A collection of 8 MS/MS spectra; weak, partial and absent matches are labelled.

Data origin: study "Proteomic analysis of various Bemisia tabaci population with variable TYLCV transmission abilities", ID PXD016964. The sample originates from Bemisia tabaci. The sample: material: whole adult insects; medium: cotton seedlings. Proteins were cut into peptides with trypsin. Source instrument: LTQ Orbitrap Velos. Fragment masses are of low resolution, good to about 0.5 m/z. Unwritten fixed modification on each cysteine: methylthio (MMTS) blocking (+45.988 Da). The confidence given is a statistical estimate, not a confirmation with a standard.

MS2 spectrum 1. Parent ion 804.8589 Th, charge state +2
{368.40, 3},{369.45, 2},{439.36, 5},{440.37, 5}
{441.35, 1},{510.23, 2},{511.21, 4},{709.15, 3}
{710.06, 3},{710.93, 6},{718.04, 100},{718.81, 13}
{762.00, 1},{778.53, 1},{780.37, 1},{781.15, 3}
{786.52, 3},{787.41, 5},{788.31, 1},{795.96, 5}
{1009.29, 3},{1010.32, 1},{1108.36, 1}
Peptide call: SSPNN[+0.9840]VNDQQTFEK
Estimated probability: 0.40
Close rivals: SSPN[+0.9840]NVNDQQTFEK, 0.30; SSPNNVN[+0.9840]DQQTFEK, 0.05; anything else, 0.25
Annotated peaks (top candidate):
{368.40, 3} ?,{369.45, 2} ?,{439.36, 5} ?,{440.37, 5} ?
{441.35, 1} ?,{510.23, 2} ?,{511.21, 4} ?,{709.15, 3} ?
{710.06, 3} ?,{710.93, 6} ?,{718.04, 100} y12^2,{718.81, 13} ?
{762.00, 1} ?,{778.53, 1} ?,{780.37, 1} ?,{781.15, 3} ?
{786.52, 3} ?,{787.41, 5} ?,{788.31, 1} ?,{795.96, 5} prec-H2O^2
{1009.29, 3} y8,{1010.32, 1} y8+i,{1108.36, 1} ?

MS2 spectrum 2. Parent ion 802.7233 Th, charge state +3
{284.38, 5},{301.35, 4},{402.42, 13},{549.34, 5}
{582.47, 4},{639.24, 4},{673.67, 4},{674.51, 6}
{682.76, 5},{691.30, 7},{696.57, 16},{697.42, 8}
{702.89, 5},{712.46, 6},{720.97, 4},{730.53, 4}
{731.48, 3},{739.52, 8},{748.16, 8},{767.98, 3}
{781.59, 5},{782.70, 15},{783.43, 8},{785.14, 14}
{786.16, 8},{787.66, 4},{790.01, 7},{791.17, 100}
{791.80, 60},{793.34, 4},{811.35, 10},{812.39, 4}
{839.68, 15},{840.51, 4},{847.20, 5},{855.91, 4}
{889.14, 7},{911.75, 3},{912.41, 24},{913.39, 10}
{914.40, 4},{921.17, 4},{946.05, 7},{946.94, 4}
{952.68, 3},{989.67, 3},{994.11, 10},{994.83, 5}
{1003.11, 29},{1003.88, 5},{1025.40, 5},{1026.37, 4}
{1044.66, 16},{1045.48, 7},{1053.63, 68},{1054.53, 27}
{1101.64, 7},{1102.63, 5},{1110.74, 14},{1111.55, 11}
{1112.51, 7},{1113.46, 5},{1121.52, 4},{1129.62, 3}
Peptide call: WNTNNVLSTELSLTDFFPGTK, carrying a sodium ion in place of a proton (+21.982 Da) at an undetermined site
Estimated probability: 0.90
Annotated peaks:
{284.38, 5} ?,{301.35, 4} b2,{402.42, 13} y4 or b3,{549.34, 5} y5
{582.47, 4} ?,{639.24, 4} ?,{673.67, 4} ?,{674.51, 6} ?
{682.76, 5} ?,{691.30, 7} ?,{696.57, 16} y6,{697.42, 8} y6+i
{702.89, 5} ?,{712.46, 6} b6-NH3,{720.97, 4} ?,{730.53, 4} ?
{731.48, 3} ?,{739.52, 8} ?,{748.16, 8} b13^2,{767.98, 3} ?
{781.59, 5} ?,{782.70, 15} ?,{783.43, 8} ?,{785.14, 14} ?
{786.16, 8} ?,{787.66, 4} ?,{790.01, 7} ?,{791.17, 100} ?
{791.80, 60} ?,{793.34, 4} ?,{811.35, 10} y7,{812.39, 4} y7+i
{839.68, 15} y15^2,{840.51, 4} ?,{847.20, 5} ?,{855.91, 4} ?
{889.14, 7} y16^2,{911.75, 3} ?,{912.41, 24} y8,{913.39, 10} y8+i
{914.40, 4} ?,{921.17, 4} ?,{946.05, 7} ?,{946.94, 4} ?
{952.68, 3} ?,{989.67, 3} ?,{994.11, 10} b17-H2O^2 or y18-H2O^2,{994.83, 5} ?
{1003.11, 29} y18^2 or b17^2,{1003.88, 5} ?,{1025.40, 5} ?,{1026.37, 4} ?
{1044.66, 16} y19-H2O^2,{1045.48, 7} ?,{1053.63, 68} y19^2,{1054.53, 27} ?
{1101.64, 7} ?,{1102.63, 5} ?,{1110.74, 14} y20^2,{1111.55, 11} ?
{1112.51, 7} ?,{1113.46, 5} ?,{1121.52, 4} ?,{1129.62, 3} ?

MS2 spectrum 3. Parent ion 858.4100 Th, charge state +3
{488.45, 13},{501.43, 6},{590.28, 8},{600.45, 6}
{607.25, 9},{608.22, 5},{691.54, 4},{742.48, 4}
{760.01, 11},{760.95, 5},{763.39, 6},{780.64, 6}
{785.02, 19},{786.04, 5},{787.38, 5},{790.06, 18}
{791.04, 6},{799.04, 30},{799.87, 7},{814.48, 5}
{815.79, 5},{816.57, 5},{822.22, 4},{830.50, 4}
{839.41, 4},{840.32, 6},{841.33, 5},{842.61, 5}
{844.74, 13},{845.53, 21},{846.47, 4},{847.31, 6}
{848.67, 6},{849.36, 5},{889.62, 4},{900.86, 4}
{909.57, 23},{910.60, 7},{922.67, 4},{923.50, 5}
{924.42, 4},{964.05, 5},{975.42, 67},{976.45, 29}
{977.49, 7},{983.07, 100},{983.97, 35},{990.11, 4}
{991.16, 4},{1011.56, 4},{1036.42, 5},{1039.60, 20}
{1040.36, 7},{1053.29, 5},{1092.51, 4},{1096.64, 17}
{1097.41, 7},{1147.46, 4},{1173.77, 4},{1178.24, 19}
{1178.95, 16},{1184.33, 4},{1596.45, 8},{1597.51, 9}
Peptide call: TDYNIFEGLTCHGVPDYVIVGGR selected as M+2
Estimated probability: 0.99
Mods: only the fixed ones | Calculated monoisotopic mass: 2570.1934 Da | Residues whose order the peaks leave open: T1-D2, T10-V14, V18-I19, V20-R23
Annotated peaks:
{488.45, 13} y9^2,{501.43, 6} ?,{590.28, 8} ?,{600.45, 6} y6
{607.25, 9} b5,{608.22, 5} ?,{691.54, 4} ?,{742.48, 4} ?
{760.01, 11} y14^2,{760.95, 5} ?,{763.39, 6} y7,{780.64, 6} ?
{785.02, 19} ?,{786.04, 5} ?,{787.38, 5} ?,{790.06, 18} b14-H2O^2
{791.04, 6} ?,{799.04, 30} b14^2,{799.87, 7} ?,{814.48, 5} ?
{815.79, 5} ?,{816.57, 5} y15^2,{822.22, 4} ?,{830.50, 4} ?
{839.41, 4} ?,{840.32, 6} ?,{841.33, 5} ?,{842.61, 5} ?
{844.74, 13} y16^2,{845.53, 21} ?,{846.47, 4} ?,{847.31, 6} b15^2
{848.67, 6} ?,{849.36, 5} ?,{889.62, 4} ?,{900.86, 4} ?
{909.57, 23} y17^2,{910.60, 7} ?,{922.67, 4} ?,{923.50, 5} ?
{924.42, 4} ?,{964.05, 5} ?,{975.42, 67} y9,{976.45, 29} y9+i
{977.49, 7} ?,{983.07, 100} y18^2,{983.97, 35} ?,{990.11, 4} ?
{991.16, 4} ?,{1011.56, 4} ?,{1036.42, 5} ?,{1039.60, 20} y19^2
{1040.36, 7} ?,{1053.29, 5} b9,{1092.51, 4} b19^2,{1096.64, 17} y20^2
{1097.41, 7} ?,{1147.46, 4} ?,{1173.77, 4} ?,{1178.24, 19} y21^2
{1178.95, 16} ?,{1184.33, 4} ?,{1596.45, 8} ?,{1597.51, 9} ?

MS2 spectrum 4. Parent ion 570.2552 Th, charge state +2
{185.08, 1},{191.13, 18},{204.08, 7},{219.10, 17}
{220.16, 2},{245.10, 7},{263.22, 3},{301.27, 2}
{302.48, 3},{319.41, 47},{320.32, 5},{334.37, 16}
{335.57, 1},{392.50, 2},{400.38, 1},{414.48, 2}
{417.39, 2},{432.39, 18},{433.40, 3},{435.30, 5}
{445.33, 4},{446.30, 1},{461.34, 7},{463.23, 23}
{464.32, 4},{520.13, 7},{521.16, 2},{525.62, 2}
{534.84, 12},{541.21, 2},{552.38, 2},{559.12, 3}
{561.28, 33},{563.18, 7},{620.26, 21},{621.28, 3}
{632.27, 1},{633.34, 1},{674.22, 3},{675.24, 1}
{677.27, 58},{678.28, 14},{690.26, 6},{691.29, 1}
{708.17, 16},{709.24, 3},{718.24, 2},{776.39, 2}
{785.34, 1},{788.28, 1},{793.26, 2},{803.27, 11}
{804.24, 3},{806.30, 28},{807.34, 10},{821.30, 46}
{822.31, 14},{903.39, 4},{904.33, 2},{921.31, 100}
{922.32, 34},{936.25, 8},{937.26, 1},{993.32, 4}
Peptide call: AFDEGGMIN[+0.9840]GK
Estimated probability: 0.99
Mods: deamidation on N9 | Calculated monoisotopic mass: 1138.4965 Da | Residues whose order the peaks leave open: none
Annotated peaks:
{185.08, 1} ?,{191.13, 18} a2,{204.08, 7} y2,{219.10, 17} b2
{220.16, 2} ?,{245.10, 7} ?,{263.22, 3} ?,{301.27, 2} ?
{302.48, 3} ?,{319.41, 47} ?,{320.32, 5} ?,{334.37, 16} ?
{335.57, 1} ?,{392.50, 2} ?,{400.38, 1} ?,{414.48, 2} ?
{417.39, 2} ?,{432.39, 18} y4,{433.40, 3} y4+i,{435.30, 5} ?
{445.33, 4} ?,{446.30, 1} ?,{461.34, 7} y9^2,{463.23, 23} b4
{464.32, 4} b4+i,{520.13, 7} b5,{521.16, 2} b5+i,{525.62, 2} ?
{534.84, 12} y10^2,{541.21, 2} ?,{552.38, 2} ?,{559.12, 3} b6-H2O
{561.28, 33} prec-H2O^2,{563.18, 7} y5,{620.26, 21} y6,{621.28, 3} y6+i
{632.27, 1} ?,{633.34, 1} ?,{674.22, 3} ?,{675.24, 1} ?
{677.27, 58} y7,{678.28, 14} y7+i,{690.26, 6} b7-H2O,{691.29, 1} b7-H2O+i
{708.17, 16} b7,{709.24, 3} b7+i,{718.24, 2} ?,{776.39, 2} ?
{785.34, 1} ?,{788.28, 1} ?,{793.26, 2} a8,{803.27, 11} b8-H2O
{804.24, 3} b8-H2O+i,{806.30, 28} y8,{807.34, 10} y8+i,{821.30, 46} b8
{822.31, 14} b8+i,{903.39, 4} y9-H2O,{904.33, 2} ?,{921.31, 100} y9
{922.32, 34} y9+i,{936.25, 8} b9,{937.26, 1} b9+i,{993.32, 4} b10

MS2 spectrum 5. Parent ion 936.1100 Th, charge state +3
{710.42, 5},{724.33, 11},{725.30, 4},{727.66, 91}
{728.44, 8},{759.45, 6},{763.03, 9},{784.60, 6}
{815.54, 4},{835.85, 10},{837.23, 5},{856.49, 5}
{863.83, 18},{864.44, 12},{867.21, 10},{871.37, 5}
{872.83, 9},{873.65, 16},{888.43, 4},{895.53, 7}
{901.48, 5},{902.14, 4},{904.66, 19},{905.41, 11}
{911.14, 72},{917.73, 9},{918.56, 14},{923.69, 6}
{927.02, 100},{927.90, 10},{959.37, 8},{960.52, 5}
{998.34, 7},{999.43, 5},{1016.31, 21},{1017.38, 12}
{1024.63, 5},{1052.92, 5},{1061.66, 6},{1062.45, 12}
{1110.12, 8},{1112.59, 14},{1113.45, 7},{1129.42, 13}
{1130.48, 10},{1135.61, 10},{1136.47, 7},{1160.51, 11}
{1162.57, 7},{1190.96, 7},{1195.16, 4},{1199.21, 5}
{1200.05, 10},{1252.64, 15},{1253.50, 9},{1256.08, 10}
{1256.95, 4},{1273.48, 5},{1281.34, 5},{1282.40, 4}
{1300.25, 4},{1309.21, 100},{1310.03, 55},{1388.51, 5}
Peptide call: MYIQFSDLPSKDVGYDGSTFHDLLG selected as M+1
Estimated probability: 0.99
Mods: none | Calculated monoisotopic mass: 2804.3003 Da | Residues whose order the peaks leave open: M1-Y2, S6-L8, P9-V13, G14-Y15, D16-H21
Annotated peaks:
{710.42, 5} ?,{724.33, 11} ?,{725.30, 4} ?,{727.66, 91} ?
{728.44, 8} ?,{759.45, 6} ?,{763.03, 9} b13^2,{784.60, 6} ?
{815.54, 4} ?,{835.85, 10} ?,{837.23, 5} ?,{856.49, 5} ?
{863.83, 18} ?,{864.44, 12} ?,{867.21, 10} ?,{871.37, 5} ?
{872.83, 9} b15^2,{873.65, 16} ?,{888.43, 4} ?,{895.53, 7} ?
{901.48, 5} ?,{902.14, 4} ?,{904.66, 19} y17^2,{905.41, 11} ?
{911.14, 72} b24^3,{917.73, 9} ?,{918.56, 14} ?,{923.69, 6} ?
{927.02, 100} ?,{927.90, 10} ?,{959.37, 8} ?,{960.52, 5} ?
{998.34, 7} b8,{999.43, 5} b8+i,{1016.31, 21} ?,{1017.38, 12} ?
{1024.63, 5} ?,{1052.92, 5} ?,{1061.66, 6} ?,{1062.45, 12} y20^2
{1110.12, 8} ?,{1112.59, 14} ?,{1113.45, 7} ?,{1129.42, 13} ?
{1130.48, 10} ?,{1135.61, 10} y21^2,{1136.47, 7} ?,{1160.51, 11} ?
{1162.57, 7} ?,{1190.96, 7} ?,{1195.16, 4} b21^2,{1199.21, 5} ?
{1200.05, 10} y22^2,{1252.64, 15} b22^2,{1253.50, 9} ?,{1256.08, 10} y23^2
{1256.95, 4} ?,{1273.48, 5} ?,{1281.34, 5} ?,{1282.40, 4} ?
{1300.25, 4} ?,{1309.21, 100} b23^2,{1310.03, 55} ?,{1388.51, 5} ?

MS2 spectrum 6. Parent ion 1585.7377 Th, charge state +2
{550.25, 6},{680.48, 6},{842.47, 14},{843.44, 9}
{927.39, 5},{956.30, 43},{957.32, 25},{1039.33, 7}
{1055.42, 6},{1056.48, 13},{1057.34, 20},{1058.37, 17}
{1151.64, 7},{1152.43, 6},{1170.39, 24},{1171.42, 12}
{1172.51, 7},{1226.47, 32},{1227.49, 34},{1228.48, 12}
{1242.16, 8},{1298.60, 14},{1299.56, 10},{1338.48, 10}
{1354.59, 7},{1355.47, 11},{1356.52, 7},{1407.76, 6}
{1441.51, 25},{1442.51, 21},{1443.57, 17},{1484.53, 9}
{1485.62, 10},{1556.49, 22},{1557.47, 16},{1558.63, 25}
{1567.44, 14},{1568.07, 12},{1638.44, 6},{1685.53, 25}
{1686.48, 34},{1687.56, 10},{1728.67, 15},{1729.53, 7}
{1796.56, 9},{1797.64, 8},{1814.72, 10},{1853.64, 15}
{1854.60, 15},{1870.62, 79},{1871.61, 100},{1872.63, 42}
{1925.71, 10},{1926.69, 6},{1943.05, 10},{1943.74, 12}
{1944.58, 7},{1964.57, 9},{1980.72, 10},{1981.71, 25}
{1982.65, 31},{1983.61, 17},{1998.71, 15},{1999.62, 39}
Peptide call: LTDEEVEQLLQGQ[+0.9840]EDSQGNVNYEEFVR selected as M+1
Estimated probability: 0.60
Close rivals: LTDEEVEQ[+0.9840]LLQGQEDSQGNVNYEEFVR selected as M+1, 0.10; LTDEEVEQLLQGQEDSQGNVNYEEFVR selected as M+2, 0.10; LTDEEVEQLLQ[+0.9840]GQEDSQGNVNYEEFVR selected as M+1, 0.05; anything else, 0.15
Annotated peaks (top candidate):
{550.25, 6} y4,{680.48, 6} ?,{842.47, 14} ?,{843.44, 9} ?
{927.39, 5} ?,{956.30, 43} y7,{957.32, 25} y7+i,{1039.33, 7} b9-H2O
{1055.42, 6} y8,{1056.48, 13} ?,{1057.34, 20} b9,{1058.37, 17} b9+i
{1151.64, 7} ?,{1152.43, 6} ?,{1170.39, 24} b10,{1171.42, 12} b10+i
{1172.51, 7} ?,{1226.47, 32} y10,{1227.49, 34} ?,{1228.48, 12} ?
{1242.16, 8} y21^2,{1298.60, 14} b11,{1299.56, 10} b11+i,{1338.48, 10} b12-NH3
{1354.59, 7} y11,{1355.47, 11} b12,{1356.52, 7} b12+i,{1407.76, 6} ?
{1441.51, 25} y12,{1442.51, 21} y12+i,{1443.57, 17} ?,{1484.53, 9} b13
{1485.62, 10} b13+i,{1556.49, 22} y13,{1557.47, 16} y13+i,{1558.63, 25} ?
{1567.44, 14} ?,{1568.07, 12} ?,{1638.44, 6} ?,{1685.53, 25} y14
{1686.48, 34} ?,{1687.56, 10} ?,{1728.67, 15} b15,{1729.53, 7} b15+i
{1796.56, 9} y15-H2O,{1797.64, 8} ?,{1814.72, 10} y15,{1853.64, 15} y16-H2O
{1854.60, 15} ?,{1870.62, 79} ?,{1871.61, 100} y16,{1872.63, 42} y16+i
{1925.71, 10} b17-H2O,{1926.69, 6} ?,{1943.05, 10} ?,{1943.74, 12} b17
{1944.58, 7} b17+i,{1964.57, 9} ?,{1980.72, 10} ?,{1981.71, 25} y17-H2O
{1982.65, 31} y17-H2O+i,{1983.61, 17} ?,{1998.71, 15} ?,{1999.62, 39} y17

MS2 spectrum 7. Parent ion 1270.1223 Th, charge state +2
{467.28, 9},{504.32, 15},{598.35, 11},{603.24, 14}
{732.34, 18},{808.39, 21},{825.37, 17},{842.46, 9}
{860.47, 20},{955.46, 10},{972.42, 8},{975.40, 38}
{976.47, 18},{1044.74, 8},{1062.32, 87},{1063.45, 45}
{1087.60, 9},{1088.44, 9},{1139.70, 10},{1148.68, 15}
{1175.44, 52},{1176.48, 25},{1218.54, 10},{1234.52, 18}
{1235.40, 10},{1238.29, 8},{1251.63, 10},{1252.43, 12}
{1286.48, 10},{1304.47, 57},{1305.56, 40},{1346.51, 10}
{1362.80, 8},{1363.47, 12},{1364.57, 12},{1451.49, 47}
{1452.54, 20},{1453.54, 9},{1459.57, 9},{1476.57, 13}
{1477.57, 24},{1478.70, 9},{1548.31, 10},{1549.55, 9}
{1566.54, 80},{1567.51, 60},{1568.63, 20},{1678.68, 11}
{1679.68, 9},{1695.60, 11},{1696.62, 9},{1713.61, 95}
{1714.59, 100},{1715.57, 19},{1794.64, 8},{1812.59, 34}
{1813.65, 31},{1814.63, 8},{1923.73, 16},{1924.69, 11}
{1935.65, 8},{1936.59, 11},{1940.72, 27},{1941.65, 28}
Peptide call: IEQNLQVFDFELSDQEVDTLR selected as M+1
Estimated probability: 0.99
Mods: none | Calculated monoisotopic mass: 2537.2286 Da | Residues whose order the peaks leave open: I1-E2, Q3-L5, D18-R21
Annotated peaks:
{467.28, 9} ?,{504.32, 15} y4,{598.35, 11} b5,{603.24, 14} y5
{732.34, 18} y6,{808.39, 21} b7-NH3,{825.37, 17} b7,{842.46, 9} ?
{860.47, 20} y7,{955.46, 10} b8-NH3,{972.42, 8} b8,{975.40, 38} y8
{976.47, 18} y8+i,{1044.74, 8} ?,{1062.32, 87} y9,{1063.45, 45} y9+i
{1087.60, 9} b9,{1088.44, 9} ?,{1139.70, 10} ?,{1148.68, 15} y19^2
{1175.44, 52} y10,{1176.48, 25} y10+i,{1218.54, 10} ?,{1234.52, 18} b10
{1235.40, 10} b10+i,{1238.29, 8} ?,{1251.63, 10} ?,{1252.43, 12} ?
{1286.48, 10} y11-H2O,{1304.47, 57} y11,{1305.56, 40} y11+i,{1346.51, 10} b11-NH3
{1362.80, 8} ?,{1363.47, 12} b11,{1364.57, 12} b11+i,{1451.49, 47} y12
{1452.54, 20} y12+i,{1453.54, 9} ?,{1459.57, 9} b12-NH3,{1476.57, 13} b12
{1477.57, 24} ?,{1478.70, 9} ?,{1548.31, 10} ?,{1549.55, 9} ?
{1566.54, 80} y13,{1567.51, 60} y13+i,{1568.63, 20} ?,{1678.68, 11} b14
{1679.68, 9} b14+i,{1695.60, 11} y14-H2O,{1696.62, 9} y14-H2O+i,{1713.61, 95} y14
{1714.59, 100} y14+i,{1715.57, 19} ?,{1794.64, 8} y15-H2O,{1812.59, 34} y15
{1813.65, 31} y15+i,{1814.63, 8} ?,{1923.73, 16} y16-NH3,{1924.69, 11} y16-NH3+i
{1935.65, 8} b16,{1936.59, 11} b16+i,{1940.72, 27} y16,{1941.65, 28} y16+i

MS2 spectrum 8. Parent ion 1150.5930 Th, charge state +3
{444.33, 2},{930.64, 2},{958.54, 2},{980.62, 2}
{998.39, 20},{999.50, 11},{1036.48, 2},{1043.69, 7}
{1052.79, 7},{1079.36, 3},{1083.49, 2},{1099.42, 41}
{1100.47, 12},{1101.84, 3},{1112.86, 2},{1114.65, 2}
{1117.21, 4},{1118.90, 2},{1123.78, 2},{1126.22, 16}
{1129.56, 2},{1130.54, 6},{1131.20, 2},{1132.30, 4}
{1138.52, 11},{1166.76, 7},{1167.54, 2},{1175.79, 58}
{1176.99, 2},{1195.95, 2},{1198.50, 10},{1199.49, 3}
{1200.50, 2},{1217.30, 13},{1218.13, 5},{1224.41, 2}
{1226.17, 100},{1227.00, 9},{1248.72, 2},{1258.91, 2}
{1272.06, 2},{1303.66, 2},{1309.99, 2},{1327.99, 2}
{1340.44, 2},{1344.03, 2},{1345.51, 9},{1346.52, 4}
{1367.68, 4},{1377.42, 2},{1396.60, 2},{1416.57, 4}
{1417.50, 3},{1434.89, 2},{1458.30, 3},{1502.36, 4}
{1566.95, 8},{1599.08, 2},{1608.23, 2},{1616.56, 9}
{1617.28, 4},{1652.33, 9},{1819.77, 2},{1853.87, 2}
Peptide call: HPVGISAFNISYSDAGLFGVAFVTPGQQAAEVAK selected as M+1
Estimated probability: 0.75
Close rivals: HPVGISAFNISYSDAGLFGVAFVTPGQ[+0.9840]QAAEVAK, 0.10; anything else, 0.15
Annotated peaks (top candidate):
{444.33, 2} ?,{930.64, 2} ?,{958.54, 2} ?,{980.62, 2} ?
{998.39, 20} y10,{999.50, 11} y10+i,{1036.48, 2} b10,{1043.69, 7} ?
{1052.79, 7} ?,{1079.36, 3} ?,{1083.49, 2} ?,{1099.42, 41} y11
{1100.47, 12} y11+i,{1101.84, 3} ?,{1112.86, 2} ?,{1114.65, 2} ?
{1117.21, 4} ?,{1118.90, 2} ?,{1123.78, 2} ?,{1126.22, 16} b22^2
{1129.56, 2} ?,{1130.54, 6} ?,{1131.20, 2} ?,{1132.30, 4} ?
{1138.52, 11} ?,{1166.76, 7} ?,{1167.54, 2} ?,{1175.79, 58} b23^2
{1176.99, 2} ?,{1195.95, 2} ?,{1198.50, 10} y12,{1199.49, 3} y12+i
{1200.50, 2} ?,{1217.30, 13} b24-H2O^2 or b24-NH3^2,{1218.13, 5} ?,{1224.41, 2} ?
{1226.17, 100} b24^2,{1227.00, 9} ?,{1248.72, 2} ?,{1258.91, 2} ?
{1272.06, 2} ?,{1303.66, 2} ?,{1309.99, 2} ?,{1327.99, 2} ?
{1340.44, 2} ?,{1344.03, 2} ?,{1345.51, 9} y13 or a13,{1346.52, 4} ?
{1367.68, 4} ?,{1377.42, 2} ?,{1396.60, 2} ?,{1416.57, 4} y14
{1417.50, 3} y14+i,{1434.89, 2} ?,{1458.30, 3} ?,{1502.36, 4} b30^2
{1566.95, 8} ?,{1599.08, 2} ?,{1608.23, 2} ?,{1616.56, 9} b16
{1617.28, 4} ?,{1652.33, 9} b33^2,{1819.77, 2} ?,{1853.87, 2} ?